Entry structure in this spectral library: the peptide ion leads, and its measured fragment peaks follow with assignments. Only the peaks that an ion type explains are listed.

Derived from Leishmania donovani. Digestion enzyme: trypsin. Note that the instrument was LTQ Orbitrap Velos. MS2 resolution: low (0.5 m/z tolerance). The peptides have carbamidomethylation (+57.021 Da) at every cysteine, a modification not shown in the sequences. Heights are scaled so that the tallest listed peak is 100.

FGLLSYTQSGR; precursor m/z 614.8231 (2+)
205.0 : 9 <b2>
214.1 : 5 <y2-H2O>
318.1 : 51 <b3>
403.2 : 15 <a4>
429.2 : 4 <y4-H2O>
431.2 : 15 <b4>
447.2 : 11 <y4>
500.2 : 12 <b5-H2O>
518.3 : 9 <b5>
548.2 : 43 <y5>
663.3 : 7 <b6-H2O>
681.4 : 5 <b6>
711.3 : 39 <y6>
780.2 : 13 <y7-H2O>
798.4 : 100 <y7>
911.4 : 29 <y8>
1007.6 : 6 <y9-NH3>
Est. probability: 99%

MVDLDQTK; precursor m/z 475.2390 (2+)
203.0 : 37 <a2>
213.1 : 5 <b2-H2O>
231.0 : 28 <b2>
248.1 : 2 <y2>
346.1 : 10 <b3>
358.1 : 3 <y3-H2O>
376.2 : 4 <y3>
491.2 : 11 <y4>
574.3 : 4 <b5>
604.3 : 11 <y5>
701.4 : 3 <y6-H2O>
719.3 : 100 <y6>
785.4 : 2 <b7-H2O>
803.3 : 2 <b7>
818.4 : 17 <y7>
Est. probability: 99%

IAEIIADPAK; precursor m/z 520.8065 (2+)
157.1 : 14 <a2>
185.2 : 34 <b2>
201.1 : 7 <y2-NH3>
286.1 : 53 <a3>
314.1 : 30 <b3>
315.2 : 80 <y3>
399.3 : 37 <a4>
409.3 : 8 <b4-H2O>
427.2 : 53 <b4>
430.2 : 40 <y4>
540.3 : 28 <b5>
596.4 : 4 <y6-H2O>
611.5 : 22 <b6>
614.3 : 100 <y6>
726.4 : 10 <b7>
727.5 : 56 <y7>
728.5 : 6 <y7 M+1>
839.5 : 11 <y8-NH3>
856.5 : 70 <y8>
927.5 : 10 <y9>
Est. probability: 99%

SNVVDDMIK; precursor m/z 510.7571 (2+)
185.0 : 7 <b2-NH3>
202.0 : 38 <b2>
260.2 : 4 <y2>
273.1 : 10 <a3>
301.1 : 38 <b3>
382.3 : 4 <b4-H2O>
383.2 : 12 <b4-NH3>
391.3 : 5 <y3>
400.2 : 14 <b4>
621.3 : 49 <y5>
622.3 : 6 <y5 M+1>
720.3 : 100 <y6>
721.4 : 13 <y6 M+1>
819.6 : 42 <y7>
820.6 : 6 <y7 M+1>
Est. probability: 99%